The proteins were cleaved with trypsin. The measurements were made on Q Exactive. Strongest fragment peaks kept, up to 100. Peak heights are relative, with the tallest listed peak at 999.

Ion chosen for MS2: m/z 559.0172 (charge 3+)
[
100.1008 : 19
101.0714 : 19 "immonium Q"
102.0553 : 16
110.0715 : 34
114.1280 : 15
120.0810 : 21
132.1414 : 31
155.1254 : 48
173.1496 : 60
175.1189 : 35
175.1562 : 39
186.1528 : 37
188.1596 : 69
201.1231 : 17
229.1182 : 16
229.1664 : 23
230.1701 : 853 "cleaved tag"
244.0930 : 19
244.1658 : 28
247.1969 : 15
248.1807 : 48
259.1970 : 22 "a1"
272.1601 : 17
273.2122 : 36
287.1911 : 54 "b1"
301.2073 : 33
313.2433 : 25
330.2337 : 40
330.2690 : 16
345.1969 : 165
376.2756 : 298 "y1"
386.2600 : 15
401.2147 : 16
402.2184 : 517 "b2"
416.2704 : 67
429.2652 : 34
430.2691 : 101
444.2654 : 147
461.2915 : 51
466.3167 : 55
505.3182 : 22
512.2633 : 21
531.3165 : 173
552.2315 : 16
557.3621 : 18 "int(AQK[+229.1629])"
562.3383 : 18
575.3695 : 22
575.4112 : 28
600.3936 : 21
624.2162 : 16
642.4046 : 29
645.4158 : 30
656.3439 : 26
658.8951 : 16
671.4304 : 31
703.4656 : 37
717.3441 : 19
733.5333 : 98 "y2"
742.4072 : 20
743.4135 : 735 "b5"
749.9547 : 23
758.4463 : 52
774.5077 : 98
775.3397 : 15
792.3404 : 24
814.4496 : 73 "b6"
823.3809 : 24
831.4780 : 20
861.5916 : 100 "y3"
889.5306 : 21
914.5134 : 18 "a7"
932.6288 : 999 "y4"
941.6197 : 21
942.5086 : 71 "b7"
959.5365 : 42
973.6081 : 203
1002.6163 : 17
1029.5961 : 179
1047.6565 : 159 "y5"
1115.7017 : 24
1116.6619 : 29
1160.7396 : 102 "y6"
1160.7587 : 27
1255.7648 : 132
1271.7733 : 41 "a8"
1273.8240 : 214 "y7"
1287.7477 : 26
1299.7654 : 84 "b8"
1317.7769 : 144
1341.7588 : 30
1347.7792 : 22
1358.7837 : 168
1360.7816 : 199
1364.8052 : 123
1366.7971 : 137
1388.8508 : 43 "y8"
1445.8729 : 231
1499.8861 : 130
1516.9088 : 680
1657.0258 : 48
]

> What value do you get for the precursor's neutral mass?
Neutral mass: 1674.030 Da; formula: (m/z − 1.00728) × 3.

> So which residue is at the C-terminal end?
Lysine, K.

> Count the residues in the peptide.
9 residues long.

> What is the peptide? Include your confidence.
[+229.1629]-GDILDAQK[+229.1629]K[+229.1629] 99%

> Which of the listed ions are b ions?
b1, b2, b5, b6, b7 and b8.

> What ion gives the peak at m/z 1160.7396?
The ion at m/z 1160.7396 is y6, corresponding to the last 6 residues (LDAQKK), charge 1+.